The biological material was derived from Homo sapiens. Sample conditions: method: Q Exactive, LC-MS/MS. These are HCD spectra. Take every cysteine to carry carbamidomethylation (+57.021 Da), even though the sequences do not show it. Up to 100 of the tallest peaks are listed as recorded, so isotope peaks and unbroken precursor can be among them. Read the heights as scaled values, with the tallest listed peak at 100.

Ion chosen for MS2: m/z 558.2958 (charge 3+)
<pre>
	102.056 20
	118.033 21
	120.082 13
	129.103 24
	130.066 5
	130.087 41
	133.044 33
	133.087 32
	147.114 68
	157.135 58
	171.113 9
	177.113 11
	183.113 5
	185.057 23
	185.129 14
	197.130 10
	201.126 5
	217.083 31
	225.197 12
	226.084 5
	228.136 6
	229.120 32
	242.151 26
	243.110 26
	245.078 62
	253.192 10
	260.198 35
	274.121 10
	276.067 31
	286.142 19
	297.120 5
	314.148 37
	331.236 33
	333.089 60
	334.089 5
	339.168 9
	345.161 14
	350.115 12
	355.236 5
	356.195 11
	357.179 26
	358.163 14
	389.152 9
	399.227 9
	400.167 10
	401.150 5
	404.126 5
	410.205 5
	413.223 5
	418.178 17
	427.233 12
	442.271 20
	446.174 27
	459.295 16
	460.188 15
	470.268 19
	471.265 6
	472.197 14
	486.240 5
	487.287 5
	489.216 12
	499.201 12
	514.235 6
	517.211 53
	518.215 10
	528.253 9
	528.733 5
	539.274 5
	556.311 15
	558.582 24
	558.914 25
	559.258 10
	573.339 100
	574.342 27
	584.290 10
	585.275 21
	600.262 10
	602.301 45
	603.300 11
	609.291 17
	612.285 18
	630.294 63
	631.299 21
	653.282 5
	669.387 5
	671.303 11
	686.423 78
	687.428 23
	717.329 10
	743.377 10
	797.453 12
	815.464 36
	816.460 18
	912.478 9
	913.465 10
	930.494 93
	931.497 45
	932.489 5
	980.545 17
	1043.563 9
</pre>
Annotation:
147.114 y1 +K
260.198 y2 +L
331.236 y3 +A
459.295 y4 +Q
573.339 y5 +N
686.423 y6 +L
815.464 y7 +E
930.494 y8 +D
185.129 b2 +AL
345.161 b3 +C
460.188 b4 +D
517.211 b5 +G
630.294 b6 +L
743.377 b7 +I
129.103 y1-18
130.087 y1-17
442.271 y4-17
556.311 y5-17
797.453 y7-18
912.478 y8-18
913.465 y8-17
499.201 b5-18
612.285 b6-18
157.135 a2
489.216 a5
602.301 a6
171.113 int(GL)
201.126 int(ID-28)
217.083 int(DE-28)
228.136 int(LN)
229.120 int(ID)
243.110 int(NQ)
245.078 int(DE)
274.121 int(LC)
276.067 int(CD)
286.142 int(DGL)
314.148 int(NQA)
333.089 int(CDG)
339.168 int(ELN-18)
356.195 int(LNQ)
357.179 int(ELN)
358.163 int(IDE)
389.152 int(LCD)
399.227 int(DGLI)
427.233 int(LNQA)
446.174 int(LCDG)
102.056 Imm-E
133.044 Imm-C(cam)
334.089 int(CDG) 13C
518.215 b5 13C
574.342 y5 13C
603.300 a6 13C
631.299 b6 13C
687.428 y6 13C
816.460 y7 13C
931.497 y8 13C
ID: ALCDGLIDELNQALK
Match confidence: high
Modified residues: only the fixed ones | Molecular formula: C71H121N19O25S | Theoretical neutral mass: 1671.8502 Da | Cleavages seen: 13 of 14 | From protein: Enoyl-CoA hydratase, mitochondrial (ECHS1, P30084) | Position in protein: 60-74 | Organism: Homo sapiens | Residues whose order the peaks leave open: A1-L2